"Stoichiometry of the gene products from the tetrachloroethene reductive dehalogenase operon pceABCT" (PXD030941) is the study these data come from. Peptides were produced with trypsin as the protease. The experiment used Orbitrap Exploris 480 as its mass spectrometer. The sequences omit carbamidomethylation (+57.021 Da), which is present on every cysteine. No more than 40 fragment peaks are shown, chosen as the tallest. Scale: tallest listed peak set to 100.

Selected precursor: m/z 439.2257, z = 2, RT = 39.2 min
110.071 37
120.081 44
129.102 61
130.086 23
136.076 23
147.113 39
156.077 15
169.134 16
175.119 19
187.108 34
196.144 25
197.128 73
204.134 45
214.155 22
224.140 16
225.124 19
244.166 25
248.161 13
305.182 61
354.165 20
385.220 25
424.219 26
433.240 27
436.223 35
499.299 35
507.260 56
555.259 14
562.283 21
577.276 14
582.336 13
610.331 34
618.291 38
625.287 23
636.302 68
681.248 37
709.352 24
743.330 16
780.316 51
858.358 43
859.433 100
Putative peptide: QLEAMTGK 0.99
Elemental formula: C36H64N10O13S | Precursor error: -0.7 ppm | Matched intensity: 43%
Fragment annotation: 636.30 is y6+ | 129.10 is y1-H2O+ | 305.18 is y3+ | 507.26 is y5+ | 204.13 is y2+ | 147.11 is y1+ | 618.29 is y6-H2O+ | 436.22 is y4+ | 187.11 is y2-NH3+ | 424.22 is b4-H2O+ | 130.09 is y1-NH3+ | 214.16 is a2+ | 354.17 is b3-NH3+ | 225.12 is b2-NH3+ | 224.14 is b2-H2O+ | 555.26 is b5-H2O+